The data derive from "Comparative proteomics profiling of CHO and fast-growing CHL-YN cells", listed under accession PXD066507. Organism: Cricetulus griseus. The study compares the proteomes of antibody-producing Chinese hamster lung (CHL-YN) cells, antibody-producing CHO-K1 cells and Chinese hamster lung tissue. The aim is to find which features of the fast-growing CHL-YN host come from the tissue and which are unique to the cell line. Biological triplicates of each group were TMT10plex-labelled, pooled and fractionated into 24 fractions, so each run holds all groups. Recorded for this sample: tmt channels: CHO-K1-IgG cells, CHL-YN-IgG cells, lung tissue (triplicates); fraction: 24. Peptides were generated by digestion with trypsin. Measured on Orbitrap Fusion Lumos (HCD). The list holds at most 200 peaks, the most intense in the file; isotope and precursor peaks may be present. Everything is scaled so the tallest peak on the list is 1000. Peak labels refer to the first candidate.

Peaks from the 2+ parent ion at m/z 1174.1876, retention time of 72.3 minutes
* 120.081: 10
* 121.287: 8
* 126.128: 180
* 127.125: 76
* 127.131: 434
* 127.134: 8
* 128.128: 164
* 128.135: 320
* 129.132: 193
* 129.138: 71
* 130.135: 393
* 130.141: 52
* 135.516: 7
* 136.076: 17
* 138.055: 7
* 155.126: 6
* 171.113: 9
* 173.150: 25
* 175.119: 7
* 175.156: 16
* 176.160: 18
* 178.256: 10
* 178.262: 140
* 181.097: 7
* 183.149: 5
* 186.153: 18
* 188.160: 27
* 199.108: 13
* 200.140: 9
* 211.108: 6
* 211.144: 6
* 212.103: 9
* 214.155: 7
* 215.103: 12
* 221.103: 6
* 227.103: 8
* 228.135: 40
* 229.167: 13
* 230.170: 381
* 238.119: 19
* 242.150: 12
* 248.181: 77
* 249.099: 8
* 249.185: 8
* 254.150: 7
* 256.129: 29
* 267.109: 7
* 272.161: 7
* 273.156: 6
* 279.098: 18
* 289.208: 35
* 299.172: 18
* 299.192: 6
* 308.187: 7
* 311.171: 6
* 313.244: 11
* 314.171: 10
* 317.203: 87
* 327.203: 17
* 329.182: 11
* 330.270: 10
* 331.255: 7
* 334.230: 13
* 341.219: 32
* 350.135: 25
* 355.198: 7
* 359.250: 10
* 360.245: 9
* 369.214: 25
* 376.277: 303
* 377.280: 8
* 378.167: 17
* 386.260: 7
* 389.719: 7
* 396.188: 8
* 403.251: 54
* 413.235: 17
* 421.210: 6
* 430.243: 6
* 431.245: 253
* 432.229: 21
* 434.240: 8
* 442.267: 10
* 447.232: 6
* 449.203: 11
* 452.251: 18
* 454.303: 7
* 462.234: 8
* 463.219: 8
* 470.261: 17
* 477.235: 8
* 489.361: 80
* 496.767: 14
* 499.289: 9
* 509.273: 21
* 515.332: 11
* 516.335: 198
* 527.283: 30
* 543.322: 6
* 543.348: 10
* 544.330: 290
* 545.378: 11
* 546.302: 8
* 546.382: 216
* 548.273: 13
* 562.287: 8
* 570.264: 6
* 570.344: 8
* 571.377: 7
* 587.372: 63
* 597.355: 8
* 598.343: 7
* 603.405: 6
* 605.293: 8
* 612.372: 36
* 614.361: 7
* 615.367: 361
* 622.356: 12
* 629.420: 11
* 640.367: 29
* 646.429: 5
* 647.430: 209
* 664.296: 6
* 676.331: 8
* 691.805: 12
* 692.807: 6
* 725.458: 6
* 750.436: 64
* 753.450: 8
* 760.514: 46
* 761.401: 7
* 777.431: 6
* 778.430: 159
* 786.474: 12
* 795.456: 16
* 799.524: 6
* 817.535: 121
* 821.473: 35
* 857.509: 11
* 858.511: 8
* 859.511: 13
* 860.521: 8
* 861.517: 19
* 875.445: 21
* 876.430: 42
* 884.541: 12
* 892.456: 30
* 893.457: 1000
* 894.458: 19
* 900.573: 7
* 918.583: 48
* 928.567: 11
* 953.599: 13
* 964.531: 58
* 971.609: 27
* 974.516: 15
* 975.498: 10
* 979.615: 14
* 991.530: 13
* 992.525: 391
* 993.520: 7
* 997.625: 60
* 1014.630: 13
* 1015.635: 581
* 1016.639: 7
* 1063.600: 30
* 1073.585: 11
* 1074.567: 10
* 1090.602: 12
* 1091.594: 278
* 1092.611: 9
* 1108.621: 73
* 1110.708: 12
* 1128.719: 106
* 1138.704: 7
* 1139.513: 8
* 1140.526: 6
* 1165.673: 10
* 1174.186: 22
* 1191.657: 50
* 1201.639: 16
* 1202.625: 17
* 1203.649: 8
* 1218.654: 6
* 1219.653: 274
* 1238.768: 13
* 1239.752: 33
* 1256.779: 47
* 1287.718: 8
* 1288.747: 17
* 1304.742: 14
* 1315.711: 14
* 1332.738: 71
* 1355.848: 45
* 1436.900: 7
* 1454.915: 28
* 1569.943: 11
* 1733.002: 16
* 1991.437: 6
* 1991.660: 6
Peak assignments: y1+ +K[+229.1629] 376.277, y2+ +I 489.361, y3+ +G 546.382, y4+ +T 647.430, y5+ +L 760.514, y6+ +G 817.535, y7+ +T 918.583, y8+ +P 1015.635, y9+ +L 1128.719, y10+ +Q 1256.779, y11+ +V 1355.848, y12+ +V 1454.915, y13+ +D 1569.943, y14+ +Y 1733.002, b1+ +[+229.1629]-S 317.203, b2+ +N 431.245, b3+ +L 544.330, b4+ +A 615.367, b5+ +Y 778.430, b6+ +D 893.457, b7+ +V 992.525, b8+ +V 1091.594, b9+ +Q 1219.653, b10+ +L 1332.738, y1-NH3+ 359.250, y4-H2O+ 629.420, y6-H2O+ 799.524, y7-H2O+ 900.573, y8-H2O+ 997.625, y9-H2O+ 1110.708, y10-H2O+ 1238.768, y10-NH3+ 1239.752, y12-H2O+ 1436.900, b2-H2O+ 413.235, b4-H2O+ 597.355, b4-NH3+ 598.343, b5-NH3+ 761.401, b6-H2O+ 875.445, b6-NH3+ 876.430, b7-H2O+ 974.516, b7-NH3+ 975.498, b8-H2O+ 1073.585, b8-NH3+ 1074.567, b9-H2O+ 1201.639, b9-NH3+ 1202.625, b10-NH3+ 1315.711, a1+ 289.208, a2+ 403.251, a3+ 516.335, a4+ 587.372, a5+ 750.436, a7+ 964.531, a8+ 1063.600, a9+ 1191.657, a10+ 1304.742, parent-NH3++ 1165.673, parent++ 1174.186, int GL 171.113, int PT-H2O 181.097, int LP-CO 183.149, int PT 199.108, int NL-CO 200.140, int LP 211.144, int QL-CO 214.155, int DV 215.103, int NL 228.135, int PTG-H2O 238.119, int QL 242.150, int TGL-H2O 254.150, int PTG 256.129, int TGL 272.161, int YD 279.098, int NLA 299.172, int DVV 314.171, int VVQ 327.203, int GLTG 329.182, int VQL 341.219, int AYD 350.135, int LPTG 369.214, int YDV 378.167, int AYDV 449.203, int NLAY 462.234, int LAYD 463.219, int PTGLT 470.261, int YDVV 477.235, int PTGLTG 527.283, Imm-Y 136.076, tag ion 230.170, reporter 126.128, reporter 127.125, reporter 127.131, reporter 127.134, reporter 128.128, reporter 128.135, reporter 129.132, reporter 129.138, reporter 130.135, reporter 130.141, y1+ iso1 377.280, b6+ iso1 894.458, b7+ iso1 993.520, y8+ iso1 1016.639
Interpretation: [+229.1629]-SNLAYDVVQLPTGLTGIK[+229.1629] 0.50; or [+229.1629]-SNIAYDVVQLPTGLTGIK[+229.1629] 0.50